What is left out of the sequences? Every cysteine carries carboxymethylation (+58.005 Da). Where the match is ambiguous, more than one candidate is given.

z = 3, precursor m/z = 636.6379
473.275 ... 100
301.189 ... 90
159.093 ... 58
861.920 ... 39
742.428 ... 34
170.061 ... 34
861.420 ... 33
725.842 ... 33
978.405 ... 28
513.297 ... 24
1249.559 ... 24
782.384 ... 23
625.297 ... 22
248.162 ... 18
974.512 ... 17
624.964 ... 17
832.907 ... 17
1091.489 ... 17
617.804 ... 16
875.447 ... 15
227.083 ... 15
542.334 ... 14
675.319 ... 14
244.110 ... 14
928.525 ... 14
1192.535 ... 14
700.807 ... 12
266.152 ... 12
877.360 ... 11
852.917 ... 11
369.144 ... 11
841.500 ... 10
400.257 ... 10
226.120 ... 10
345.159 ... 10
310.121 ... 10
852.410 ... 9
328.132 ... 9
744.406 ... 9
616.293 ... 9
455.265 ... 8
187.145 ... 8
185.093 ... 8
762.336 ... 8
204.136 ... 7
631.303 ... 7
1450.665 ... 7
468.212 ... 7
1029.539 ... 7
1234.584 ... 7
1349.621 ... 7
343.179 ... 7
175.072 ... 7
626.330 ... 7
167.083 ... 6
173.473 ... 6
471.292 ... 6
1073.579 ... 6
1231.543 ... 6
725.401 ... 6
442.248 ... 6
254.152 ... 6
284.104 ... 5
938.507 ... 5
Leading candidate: WGTLTDCVVMRDPQTK
Match confidence: very strong, 99%
Elemental formula: C81H130N22O27S2
Precursor error: +0.1 ppm
Bonds covered: 12 of 15
Precursor neutral mass: 1906.892 Da
Order taken from the database: R11-D12, P13-Q14, T15-K16
Assignments: 473.28 y4, 159.09 imm. W, 861.92 y15²⁺ iso1, 861.42 y15²⁺, 725.84 y12²⁺, 782.38 y13²⁺, 248.16 y2, 974.51 y8, 832.91 y14²⁺, 617.80 y10²⁺, 875.45 y7, 675.32 y11²⁺, 244.11 b2, 852.92 y15-H2O²⁺ iso1, 226.12 int(PQ), 345.16 b3, 852.41 y15-H2O²⁺, 744.41 y6, 455.27 y4-H2O, 1450.67 y12, 1349.62 y11, 1073.58 y9

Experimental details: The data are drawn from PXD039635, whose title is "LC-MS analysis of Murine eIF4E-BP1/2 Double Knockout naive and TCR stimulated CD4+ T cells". The biological source of the sample is Mus musculus. Sorted naive CD4+ T cells lysed in RIPA, run into a stacking gel band, reduced, alkylated, trypsin digested; nanoLC (C18, 3 h gradient) on Orbitrap Fusion, HCD. Experimental condition: material: CD4+ T cells. Enzyme: trypsin. The instrument was Orbitrap Fusion.